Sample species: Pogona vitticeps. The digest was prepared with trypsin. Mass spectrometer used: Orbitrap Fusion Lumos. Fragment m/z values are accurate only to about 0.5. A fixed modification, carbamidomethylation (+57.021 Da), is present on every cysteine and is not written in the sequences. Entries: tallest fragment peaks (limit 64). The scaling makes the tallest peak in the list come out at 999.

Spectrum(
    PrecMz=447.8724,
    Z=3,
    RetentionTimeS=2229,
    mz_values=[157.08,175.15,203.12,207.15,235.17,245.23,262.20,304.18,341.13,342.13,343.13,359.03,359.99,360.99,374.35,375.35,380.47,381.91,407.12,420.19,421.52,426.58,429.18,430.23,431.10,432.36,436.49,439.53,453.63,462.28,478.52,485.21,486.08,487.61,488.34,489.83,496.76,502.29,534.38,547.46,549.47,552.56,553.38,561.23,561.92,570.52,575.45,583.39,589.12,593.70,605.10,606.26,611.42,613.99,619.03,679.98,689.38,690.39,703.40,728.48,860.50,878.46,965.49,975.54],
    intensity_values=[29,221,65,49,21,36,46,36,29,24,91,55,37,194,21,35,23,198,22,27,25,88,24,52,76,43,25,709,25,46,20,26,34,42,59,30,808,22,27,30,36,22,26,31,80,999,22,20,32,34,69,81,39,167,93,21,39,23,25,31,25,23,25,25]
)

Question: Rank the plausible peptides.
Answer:
#1 DSFDDRGSSLSR	99%

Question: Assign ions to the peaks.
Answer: 570.52 (y10++); 496.76 (y9++); 439.53 (y8++); 175.15 (y1); 381.91 (y7++); 613.99 (y11++); 606.26 (y6); 203.12 (b2); 262.20 (y2); 462.28 (y4); 549.47 (y5); 375.35 (y3); 157.08 (y1-H2O)

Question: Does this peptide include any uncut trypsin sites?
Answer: 1, located after R6.

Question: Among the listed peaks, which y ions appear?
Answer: y1, y2, y3, y4, y5, y6, y7, y8, y9, y10 and y11.